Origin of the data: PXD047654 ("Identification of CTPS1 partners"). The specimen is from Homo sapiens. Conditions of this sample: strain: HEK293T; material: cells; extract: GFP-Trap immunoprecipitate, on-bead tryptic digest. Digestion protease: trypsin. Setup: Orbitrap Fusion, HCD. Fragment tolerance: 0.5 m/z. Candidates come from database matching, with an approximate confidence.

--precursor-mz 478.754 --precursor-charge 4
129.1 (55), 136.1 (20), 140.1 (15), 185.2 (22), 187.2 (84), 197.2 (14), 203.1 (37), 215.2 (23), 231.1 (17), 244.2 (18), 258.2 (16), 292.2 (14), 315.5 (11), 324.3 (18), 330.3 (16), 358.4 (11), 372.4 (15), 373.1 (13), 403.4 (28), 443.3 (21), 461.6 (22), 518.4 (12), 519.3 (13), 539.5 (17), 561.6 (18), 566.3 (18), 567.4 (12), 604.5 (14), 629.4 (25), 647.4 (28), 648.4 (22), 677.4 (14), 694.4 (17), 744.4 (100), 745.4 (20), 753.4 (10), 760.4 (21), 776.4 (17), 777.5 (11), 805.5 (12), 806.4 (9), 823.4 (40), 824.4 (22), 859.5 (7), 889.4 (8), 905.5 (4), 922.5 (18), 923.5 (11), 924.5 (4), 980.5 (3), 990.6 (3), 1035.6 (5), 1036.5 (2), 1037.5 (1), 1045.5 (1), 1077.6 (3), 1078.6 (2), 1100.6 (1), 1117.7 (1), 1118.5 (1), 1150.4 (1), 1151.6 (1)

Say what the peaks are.
y(1)-H2O at 129.1 | y(6) at 823.4 | a(2) at 203.1 | y(3) at 403.4 | y(6) M+1 at 824.4 | imm Y at 136.1 | y(13)+++ at 561.6 | y(4) at 566.3 | y(7) at 922.5 | y(5) at 694.4 | b(2) at 231.1 | y(2)-NH3 at 258.2 | y(14)+++ at 604.5 | y(5)-NH3 at 677.4 | y(6)-H2O at 805.5 | y(8)++ at 518.4 | y(7) M+1 at 923.5 | b(7)-H2O at 859.5 | y(8) at 1035.6 | y(7)-NH3 at 905.5 | b(8) at 990.6 | y(8) M+1 at 1036.5

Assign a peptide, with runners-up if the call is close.
TETRFNQLVEQYKQK (0.99)

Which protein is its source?
RNA-binding protein 28 (RBM28, Q9NW13), residues 726 to 740.

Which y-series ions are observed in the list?
y3, y4, y5, y6, y7, y8, y13 and y14.